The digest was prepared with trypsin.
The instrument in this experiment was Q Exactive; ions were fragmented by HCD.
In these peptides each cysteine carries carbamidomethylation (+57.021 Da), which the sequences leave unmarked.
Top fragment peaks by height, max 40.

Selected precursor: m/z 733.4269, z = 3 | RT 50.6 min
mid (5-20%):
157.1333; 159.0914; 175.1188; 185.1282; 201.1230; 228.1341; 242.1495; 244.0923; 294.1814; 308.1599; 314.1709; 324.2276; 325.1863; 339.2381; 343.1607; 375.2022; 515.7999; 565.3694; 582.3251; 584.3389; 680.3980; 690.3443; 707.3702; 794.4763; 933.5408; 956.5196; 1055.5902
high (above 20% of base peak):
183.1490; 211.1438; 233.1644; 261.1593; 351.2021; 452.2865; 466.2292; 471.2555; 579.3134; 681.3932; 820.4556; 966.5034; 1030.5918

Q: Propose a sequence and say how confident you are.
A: FINPIKDGAVLPILQIN(deam)GFK - 99%

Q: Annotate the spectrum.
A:
- y2, 294.18
- y3, 351.20
- y4, 466.23
- y5, 579.31
- y6, 707.37
- y7, 820.46
- y8, 933.54
- y9, 1030.59
- y9²⁺, 515.80
- b2, 261.16
- b3, 375.20
- b9, 956.52
- b10, 1055.59
- y6-NH3, 690.34
- b13-NH3²⁺, 681.39
- a2, 233.16
- int. PI-CO, 183.15
- int. PI, 211.14
- int. IN, 228.13
- int. LQ, 242.15
- int. DGA, 244.09
- int. LPI, 324.23
- int. INP, 325.19
- int. PIK, 339.24
- int. DGAV, 343.16
- int. PILQ, 452.29
- int. PILQI, 565.37
- int. PIKDGA, 582.33
- int. PILQIN(deam), 680.40